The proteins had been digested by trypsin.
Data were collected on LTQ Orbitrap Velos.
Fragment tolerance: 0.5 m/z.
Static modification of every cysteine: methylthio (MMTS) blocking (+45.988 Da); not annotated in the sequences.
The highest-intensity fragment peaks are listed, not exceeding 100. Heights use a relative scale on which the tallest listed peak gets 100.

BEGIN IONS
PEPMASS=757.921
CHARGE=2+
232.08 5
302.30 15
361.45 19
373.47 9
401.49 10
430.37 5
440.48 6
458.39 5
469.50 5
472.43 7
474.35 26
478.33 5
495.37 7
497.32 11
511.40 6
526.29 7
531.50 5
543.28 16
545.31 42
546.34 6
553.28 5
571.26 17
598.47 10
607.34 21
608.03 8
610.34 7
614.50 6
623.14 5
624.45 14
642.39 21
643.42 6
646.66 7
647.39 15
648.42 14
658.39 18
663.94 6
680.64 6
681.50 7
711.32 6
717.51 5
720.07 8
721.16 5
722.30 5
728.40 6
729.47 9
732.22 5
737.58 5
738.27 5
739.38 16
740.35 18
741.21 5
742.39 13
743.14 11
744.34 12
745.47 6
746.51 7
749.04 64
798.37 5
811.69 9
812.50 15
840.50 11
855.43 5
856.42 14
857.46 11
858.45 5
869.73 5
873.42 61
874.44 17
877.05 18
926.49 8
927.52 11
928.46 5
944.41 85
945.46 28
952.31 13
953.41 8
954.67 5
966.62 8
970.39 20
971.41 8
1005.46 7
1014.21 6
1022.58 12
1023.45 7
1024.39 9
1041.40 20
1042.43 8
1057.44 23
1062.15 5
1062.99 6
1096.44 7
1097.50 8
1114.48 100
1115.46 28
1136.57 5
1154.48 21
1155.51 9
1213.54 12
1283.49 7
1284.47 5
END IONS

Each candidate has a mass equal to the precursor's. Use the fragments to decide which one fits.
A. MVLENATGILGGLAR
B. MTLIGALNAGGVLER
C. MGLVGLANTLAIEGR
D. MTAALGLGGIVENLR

Candidate C. b and y ions matched to peaks: 6 for A, 1 for B, 23 for C and 7 for D.

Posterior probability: 99%
Labelled peaks:
  232.08 y2
  302.30 b3
  474.35 y4
  543.28 a6
  545.31 y5
  546.34 y5 M+1
  553.28 b6-H2O
  571.26 b6
  607.34 y12^2
  642.39 b7
  643.42 b7 M+1
  658.39 y6
  663.94 y13^2
  728.40 a8
  738.27 b8-H2O
  739.38 b8-NH3
  742.39 y7-NH3
  749.04 p-H2O^2
  840.50 b9-NH3
  855.43 y8-H2O
  856.42 y8-NH3
  873.42 y8
  874.44 y8 M+1
  926.49 y9-H2O
  927.52 y9-NH3
  928.46 y9-NH3 M+1
  944.41 y9
  945.46 y9 M+1
  970.39 b10
  971.41 b10 M+1
  1041.40 b11
  1042.43 b11 M+1
  1057.44 y10
  1097.50 y11-NH3
  1114.48 y11
  1115.46 y11 M+1
  1136.57 b12-H2O
  1154.48 b12
  1155.51 b12 M+1
  1213.54 y12